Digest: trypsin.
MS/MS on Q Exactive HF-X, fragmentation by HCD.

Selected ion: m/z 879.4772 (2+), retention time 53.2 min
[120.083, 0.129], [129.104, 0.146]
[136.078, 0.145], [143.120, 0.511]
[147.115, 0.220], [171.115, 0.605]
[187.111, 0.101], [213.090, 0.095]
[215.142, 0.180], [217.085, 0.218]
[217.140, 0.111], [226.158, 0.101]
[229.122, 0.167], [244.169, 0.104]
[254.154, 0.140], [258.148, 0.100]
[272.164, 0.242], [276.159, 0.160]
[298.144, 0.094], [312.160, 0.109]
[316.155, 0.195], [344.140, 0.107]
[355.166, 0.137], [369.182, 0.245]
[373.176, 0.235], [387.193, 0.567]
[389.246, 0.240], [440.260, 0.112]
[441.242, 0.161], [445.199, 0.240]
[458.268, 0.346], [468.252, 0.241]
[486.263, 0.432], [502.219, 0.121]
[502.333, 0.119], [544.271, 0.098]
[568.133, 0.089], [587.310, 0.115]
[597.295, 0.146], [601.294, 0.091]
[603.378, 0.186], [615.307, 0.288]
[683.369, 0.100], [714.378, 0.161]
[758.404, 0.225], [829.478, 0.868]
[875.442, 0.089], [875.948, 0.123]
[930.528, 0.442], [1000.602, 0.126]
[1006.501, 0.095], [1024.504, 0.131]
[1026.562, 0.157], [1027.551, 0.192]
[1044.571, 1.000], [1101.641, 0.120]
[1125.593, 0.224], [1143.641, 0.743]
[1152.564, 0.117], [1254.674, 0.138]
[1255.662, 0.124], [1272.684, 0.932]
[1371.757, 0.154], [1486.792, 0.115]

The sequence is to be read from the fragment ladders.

The 2+ precursor ion, m/z 879.4772, has neutral mass 1756.940 Da.

y ions, from the C-terminus, starting at water plus a proton (19.018):
y1 147.115: +128.097 = K
y2 276.159: +129.044 = E
y3 389.246: +113.087 = L/I
y4 502.333: +113.087 = L/I
y5 603.378: +101.045 = T
y7 829.478: +226.100 = maybe E + P; order not shown
y8 930.528: +101.050 = T
y9 1044.571: +114.043 = N
y10 1143.641: +99.070 = V
y11 1272.684: +129.043 = E
y12 1371.757: +99.073 = V
y13 1486.792: +115.035 = D
Last y -> MH+ (whole peptide): 271.16 = a stretch that the mass alone does not identify

b ions in order from the N-terminus, measured from a proton (1.007):
b2 171.115: +170.108 = maybe A + V, or G + L/I; order not shown
b3 272.164: +101.049 = T
b4 387.193: +115.029 = D
b5 486.263: +99.070 = V
b6 615.307: +129.044 = E
b7 714.378: +99.071 = V

The steps fix [170.108 Da]TDVEVNT[226.100 Da]TLLEK, where a mass stands for residues that they leave open. Mass does not tell L from I, so L stands for either.

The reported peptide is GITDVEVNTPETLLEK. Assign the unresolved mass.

Gap 170.108 -> GI (170.106)
Gap 226.100 -> PE (226.095)
Calculated mass 1756.909 Da; observed 1756.940 Da.

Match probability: 0.99
Ion assignments: y9 1044.57 | y11 1272.68 | y7 829.48 | y10 1143.64 | b2 171.12 | b4 387.19 | a2 143.12 | y8 930.53 | b5 486.26 | a5 458.27 | b6 615.31 | b4-H2O 369.18 | b3 272.16 | b5-H2O 468.25 | y3 389.25 | internal-TDVE 445.20 | y1 147.12 | internal-TD 217.09 | internal-TDV 316.16 | y9-NH3 1027.55 | y5 603.38 | internal-IT 215.14 | internal-VE 229.12 | b7 714.38 | internal-PETL 441.24 | y2 276.16 | y9-H2O 1026.56 | y12 1371.76 | b6-H2O 597.30 | y1-H2O 129.10 | b3-H2O 254.15 | y11-H2O 1254.67 | y11-NH3 1255.66 | y4 502.33 | y13 1486.79 | a6 587.31 | a3 244.17 | internal-PETLLE 683.37 | y2-H2O 258.15 | internal-TDV-H2O 298.14